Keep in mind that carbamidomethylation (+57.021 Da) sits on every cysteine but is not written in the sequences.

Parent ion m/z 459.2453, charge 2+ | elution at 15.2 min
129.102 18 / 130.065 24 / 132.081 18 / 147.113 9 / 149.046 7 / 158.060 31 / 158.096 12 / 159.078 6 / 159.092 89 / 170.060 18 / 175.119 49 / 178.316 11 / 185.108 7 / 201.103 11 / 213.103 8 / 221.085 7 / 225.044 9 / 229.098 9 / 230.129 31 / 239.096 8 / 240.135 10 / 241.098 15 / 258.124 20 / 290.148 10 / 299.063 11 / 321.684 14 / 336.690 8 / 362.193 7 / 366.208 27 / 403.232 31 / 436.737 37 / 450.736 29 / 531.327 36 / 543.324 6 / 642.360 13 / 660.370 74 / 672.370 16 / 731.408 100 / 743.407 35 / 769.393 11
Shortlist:
1) WAEKLDR, probability 99%
Mods: none; Molecular formula: C41H64N12O12; Calculated mass: 916.4767 Da; Share of listed intensity explained: 59%; Cleavages seen: 6 of 6; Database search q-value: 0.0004; Protein: Prolyl 4-hydroxylase subunit alpha-1 (P4HA1, P13674); Protein positions: 59-65; Species: Homo sapiens; Order taken from the database: none
Marked peaks:
129.102 18 ? / 130.065 24 ? / 132.081 18 ? / 147.113 9 ? / 149.046 7 ? / 158.060 31 ? / 158.096 12 ? / 159.078 6 ? / 159.092 89 imm W / 170.060 18 ? / 175.119 49 y1+ / 178.316 11 ? / 185.108 7 ? / 201.103 11 ? / 213.103 8 ? / 221.085 7 ? / 225.044 9 ? / 229.098 9 ? / 230.129 31 a2+ / 239.096 8 ? / 240.135 10 ? / 241.098 15 ? / 258.124 20 b2+ / 290.148 10 y2+ / 299.063 11 ? / 321.684 14 y5-H2O++ / 336.690 8 ? / 362.193 7 ? / 366.208 27 y6++ / 403.232 31 y3+ / 436.737 37 ? / 450.736 29 precursor-NH3++ / 531.327 36 y4+ / 543.324 6 ? / 642.360 13 y5-H2O+ / 660.370 74 y5+ / 672.370 16 ? / 731.408 100 y6+ / 743.407 35 ? / 769.393 11 ?

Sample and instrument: Species: Homo sapiens. Experimental condition: strain: HepG2; material: cell lysate; extract: biotinylated RNA probe streptavidin pull-down; fraction: gel band 05. The sample was digested using trypsin. Data were collected on Orbitrap Fusion Lumos.